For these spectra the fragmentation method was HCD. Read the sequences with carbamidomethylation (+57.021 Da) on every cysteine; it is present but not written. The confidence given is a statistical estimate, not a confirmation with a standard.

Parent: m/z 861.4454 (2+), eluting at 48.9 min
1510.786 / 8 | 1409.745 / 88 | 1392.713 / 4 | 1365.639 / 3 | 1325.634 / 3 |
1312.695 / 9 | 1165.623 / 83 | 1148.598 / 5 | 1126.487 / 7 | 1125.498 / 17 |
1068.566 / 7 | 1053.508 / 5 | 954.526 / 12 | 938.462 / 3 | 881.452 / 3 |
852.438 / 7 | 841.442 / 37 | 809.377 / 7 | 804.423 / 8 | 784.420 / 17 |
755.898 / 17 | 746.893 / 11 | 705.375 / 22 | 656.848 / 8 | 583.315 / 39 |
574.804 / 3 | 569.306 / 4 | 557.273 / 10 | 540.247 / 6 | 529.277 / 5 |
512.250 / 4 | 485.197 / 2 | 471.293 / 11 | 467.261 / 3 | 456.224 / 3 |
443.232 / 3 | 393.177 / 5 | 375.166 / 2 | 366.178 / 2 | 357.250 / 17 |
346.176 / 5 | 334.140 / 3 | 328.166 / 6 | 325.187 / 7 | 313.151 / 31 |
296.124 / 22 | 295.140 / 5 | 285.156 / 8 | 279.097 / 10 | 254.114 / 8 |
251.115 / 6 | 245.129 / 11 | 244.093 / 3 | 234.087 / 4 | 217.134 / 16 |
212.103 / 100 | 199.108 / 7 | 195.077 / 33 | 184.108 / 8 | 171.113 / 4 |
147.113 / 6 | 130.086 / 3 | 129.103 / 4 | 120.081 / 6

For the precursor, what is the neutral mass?
Taking the proton mass 1.00728 off the m/z and then multiplying by 2 gives 1720.876 Da.

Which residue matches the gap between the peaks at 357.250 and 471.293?
Taking the difference yields 114.043, in agreement with asparagine (N), residue mass 114.043.

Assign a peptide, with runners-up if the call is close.
1. NPTPFPNLGPSENPLK (firm)

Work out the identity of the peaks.
120.08 = imm(F), 129.10 = y1-H2O, 130.09 = y1-NH3, 147.11 = y1, 171.11 = internal LG, 184.11 = a2, 195.08 = b2-NH3, 199.11 = internal PT, 212.10 = b2, 217.13 = internal PF-CO, 244.09 = internal EN, 245.13 = internal PF, 285.16 = a3, 295.14 = b3-H2O, 296.12 = b3-NH3, 313.15 = b3, 325.19 = internal PNL, 328.17 = internal TPF-H2O, 346.18 = internal TPF, 357.25 = y3, 393.18 = b4-NH3, 443.23 = internal PTPF, 456.22 = internal PFPN, 471.29 = y4, 529.28 = a5, 540.25 = b5-NH3, 557.27 = b5, 569.31 = internal PFPNL, 574.80 = y11-NH3++, 583.32 = y11++, 656.85 = y12++, 705.38 = y13++, 746.89 = y14-H2O++, 755.90 = y14++, 784.42 = y7, 804.42 = y15++, 841.44 = y8, 852.44 = parent-H2O++, 881.45 = b8, 954.53 = y9, 1068.57 = y10, 1148.60 = y11-NH3, 1165.62 = y11, 1312.70 = y12, 1365.64 = b13, 1392.71 = y13-NH3, 1409.75 = y13, 1510.79 = y14

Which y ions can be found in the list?
y1, y3, y4, y7, y8, y9, y10, y11, y12, y13, y14 and y15.

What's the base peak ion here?
The ion b2 gives the peak at m/z 212.103; it corresponds to the first 2 residues (NP), charge 1+.